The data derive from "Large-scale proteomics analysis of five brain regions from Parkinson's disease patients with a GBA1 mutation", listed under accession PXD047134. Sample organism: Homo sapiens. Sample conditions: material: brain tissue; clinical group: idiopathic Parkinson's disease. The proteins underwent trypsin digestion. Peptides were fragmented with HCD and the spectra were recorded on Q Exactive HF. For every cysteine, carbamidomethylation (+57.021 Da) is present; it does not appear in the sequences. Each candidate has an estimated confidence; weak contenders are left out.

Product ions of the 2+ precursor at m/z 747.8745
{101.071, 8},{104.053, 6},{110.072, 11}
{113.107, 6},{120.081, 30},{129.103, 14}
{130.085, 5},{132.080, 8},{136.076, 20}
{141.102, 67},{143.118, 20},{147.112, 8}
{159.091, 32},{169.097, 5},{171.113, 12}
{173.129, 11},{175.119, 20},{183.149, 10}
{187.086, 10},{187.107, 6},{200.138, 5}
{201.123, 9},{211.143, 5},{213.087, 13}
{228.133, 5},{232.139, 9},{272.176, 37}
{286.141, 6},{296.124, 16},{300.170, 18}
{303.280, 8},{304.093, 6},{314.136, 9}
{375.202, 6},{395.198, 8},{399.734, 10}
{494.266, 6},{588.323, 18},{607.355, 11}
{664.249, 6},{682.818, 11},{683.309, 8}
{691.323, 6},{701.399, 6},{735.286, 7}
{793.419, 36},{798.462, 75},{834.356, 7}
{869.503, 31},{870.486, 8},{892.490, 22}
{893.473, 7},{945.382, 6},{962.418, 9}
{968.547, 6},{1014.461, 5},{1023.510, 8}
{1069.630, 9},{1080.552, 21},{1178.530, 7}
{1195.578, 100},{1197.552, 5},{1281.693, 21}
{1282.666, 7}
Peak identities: 104.053: Imm-M | 136.076: Imm-Y | 159.091: Imm-W | 175.119: y(1) | 232.139: y(2) | 272.176: a(2) | 286.141: int. VGE | 300.170: b(2) | 304.093: int. N(deam)GM | 395.198: y(3) | 494.266: y(4) | 607.355: y(5) | 682.818: y(12)-17^2 | 691.323: y(12)^2 | 793.419: y(7) | 892.490: y(8) | 1023.510: y(9) | 1080.552: y(10) | 1178.530: y(11)-17 | 1195.578: y(11)
Match: IWN(deam)GMVGELVYGR
Assignment confidence: confident
Modifications: deamidation on N3
Monoisotopic mass: 1493.7337 Da
Error: +0.5 ppm
Protein: Glutamate receptor 3 (GRIA3, P42263)
Position in protein: 489-501
Protein's organism: Homo sapiens
Order taken from the database: G7-E8